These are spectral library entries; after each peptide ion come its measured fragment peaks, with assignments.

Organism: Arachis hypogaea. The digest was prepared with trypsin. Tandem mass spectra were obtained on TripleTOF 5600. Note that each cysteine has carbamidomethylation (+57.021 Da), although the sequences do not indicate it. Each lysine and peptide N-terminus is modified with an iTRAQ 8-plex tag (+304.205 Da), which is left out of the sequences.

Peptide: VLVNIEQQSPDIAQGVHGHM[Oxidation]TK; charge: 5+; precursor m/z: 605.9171
110.072, 19 imm H
129.066, 13
136.076, 13
139.088, 10
141.097, 15
143.102, 12
145.105, 16
147.108, 9
200.138, 10
201.182, 26
205.193, 12
213.088, 35 int. PD
219.193, 21
240.096, 24
257.125, 12 int. QQ
300.120, 14 int. SPD
304.225, 10
305.204, 16
404.276, 100 b1
404.293, 21
451.314, 32 y1
517.357, 86 b2
517.381, 24
552.363, 16 y2
616.434, 36 b3
693.378, 11 y10++
693.396, 13
699.437, 11
730.461, 40
730.479, 26 b4
730.503, 15
893.490, 11 y5
1186.638, 9 y8
1186.661, 9
1197.732, 9
1297.679, 11 y9-NH3
1409.883, 10
1613.865, 10 y12
1710.894, 17 y13
1797.956, 12 y14
Match confidence: high, 98%

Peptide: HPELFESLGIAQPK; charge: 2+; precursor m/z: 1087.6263
143.102, 6
145.104, 7
147.111, 8
201.179, 15
219.194, 13
223.202, 5
259.099, 5
305.211, 16 cleaved tag
349.249, 14
414.264, 12
433.262, 6
442.259, 36
442.276, 43 b1
451.306, 11 y1
451.339, 5
521.295, 5
548.366, 42 y2
548.399, 6
668.371, 5 b3
676.405, 5
703.321, 5 int. PELFES
747.455, 8 y4
811.429, 6
832.466, 6
954.478, 7
978.514, 6
1012.578, 8
1052.534, 7
1078.502, 7
1079.028, 8
1117.678, 5 y8
1142.718, 5
1162.681, 5
1185.649, 6
1189.572, 6
1209.606, 5
1257.665, 7 b8
1427.802, 10 b10
1498.796, 5 b11
2174.156, 100
Match confidence: high, 99%